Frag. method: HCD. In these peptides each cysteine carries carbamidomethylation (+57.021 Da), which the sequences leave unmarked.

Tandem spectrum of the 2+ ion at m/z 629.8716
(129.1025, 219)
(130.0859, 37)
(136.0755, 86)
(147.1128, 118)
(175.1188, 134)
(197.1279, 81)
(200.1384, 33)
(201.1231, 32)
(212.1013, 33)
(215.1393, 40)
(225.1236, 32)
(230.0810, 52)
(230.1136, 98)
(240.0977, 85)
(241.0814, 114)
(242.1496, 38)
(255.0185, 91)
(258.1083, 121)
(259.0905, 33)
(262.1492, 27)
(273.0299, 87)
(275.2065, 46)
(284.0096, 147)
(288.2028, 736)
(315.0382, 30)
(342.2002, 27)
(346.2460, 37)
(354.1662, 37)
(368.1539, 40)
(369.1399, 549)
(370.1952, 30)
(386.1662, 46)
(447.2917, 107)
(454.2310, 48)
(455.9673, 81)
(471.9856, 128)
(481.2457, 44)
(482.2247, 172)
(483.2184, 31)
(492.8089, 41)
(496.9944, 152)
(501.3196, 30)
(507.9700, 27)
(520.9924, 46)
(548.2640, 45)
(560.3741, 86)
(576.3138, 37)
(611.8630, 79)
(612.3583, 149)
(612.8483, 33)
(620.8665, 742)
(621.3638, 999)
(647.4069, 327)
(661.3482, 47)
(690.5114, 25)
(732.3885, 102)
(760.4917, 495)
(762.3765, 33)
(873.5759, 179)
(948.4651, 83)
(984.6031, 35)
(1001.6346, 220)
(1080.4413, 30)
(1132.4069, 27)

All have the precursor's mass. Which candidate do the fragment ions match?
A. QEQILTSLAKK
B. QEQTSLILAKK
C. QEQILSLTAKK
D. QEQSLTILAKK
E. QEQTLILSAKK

The answer is C. Matched ions (b and y): 10 for A, 8 for B, 12 for C, 8 for D and 8 for E.

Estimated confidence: confident
What each peak is: 129.1025: y1-H2O, 130.0859: y1-NH3, 147.1128: y1, 197.1279: internal-LT-H2O, 200.1384: internal-AK, 201.1231: internal-LS, 215.1393: internal-LT, 230.1136: a2, 240.0977: b2-H2O, 241.0814: b2-NH3, 242.1496: internal-QI, 258.1083: b2, 275.2065: y2, 346.2460: y3, 368.1539: b3-H2O, 369.1399: b3-NH3, 386.1662: b3, 447.2917: y4, 482.2247: b4-NH3, 492.8089: y9-NH3^2, 501.3196: y9^2, 560.3741: y5, 620.8665: prec-H2O^2, 621.3638: prec-NH3^2, 647.4069: y6, 760.4917: y7, 873.5759: y8, 984.6031: y9-NH3, 1001.6346: y9